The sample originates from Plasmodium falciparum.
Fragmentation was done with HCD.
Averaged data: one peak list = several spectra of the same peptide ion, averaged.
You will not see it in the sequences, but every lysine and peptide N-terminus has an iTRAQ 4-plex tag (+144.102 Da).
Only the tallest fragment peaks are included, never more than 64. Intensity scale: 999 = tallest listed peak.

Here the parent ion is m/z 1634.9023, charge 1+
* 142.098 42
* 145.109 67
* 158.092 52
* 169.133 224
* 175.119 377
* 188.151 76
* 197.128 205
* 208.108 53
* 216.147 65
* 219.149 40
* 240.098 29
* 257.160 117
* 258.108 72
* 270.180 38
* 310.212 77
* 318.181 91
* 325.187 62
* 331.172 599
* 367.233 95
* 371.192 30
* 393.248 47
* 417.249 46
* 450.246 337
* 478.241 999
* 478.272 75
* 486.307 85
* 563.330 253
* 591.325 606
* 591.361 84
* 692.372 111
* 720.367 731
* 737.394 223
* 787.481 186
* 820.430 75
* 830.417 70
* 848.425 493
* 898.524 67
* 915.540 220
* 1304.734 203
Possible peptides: {"ADFLEQPVLGFVR": "99%"}
Modified residues: only the fixed ones; Theoretical neutral mass: 1633.8950 Da; Explained intensity: 90%; Cleavages seen: 9 of 12
What each peak is: 175.119 y1, 478.272 y4, 591.361 y5, 787.481 y7, 915.540 y8, 1304.734 y11, 216.147 b1, 331.172 b2, 478.241 b3, 591.325 b4, 720.367 b5, 848.425 b6, 830.417 b6-H2O, 188.151 a1, 450.246 a3, 563.330 a4, 692.372 a5, 820.430 a6, 169.133 int(PV-CO), 197.128 int(PV), 240.098 int(EQ-H2O), 258.108 int(EQ), 270.180 int(VLG), 310.212 int(PVL), 318.181 int(LGF), 325.187 int(QPV), 367.233 int(PVLG), 371.192 int(LEQ), 417.249 int(VLGF), 145.109 tag ion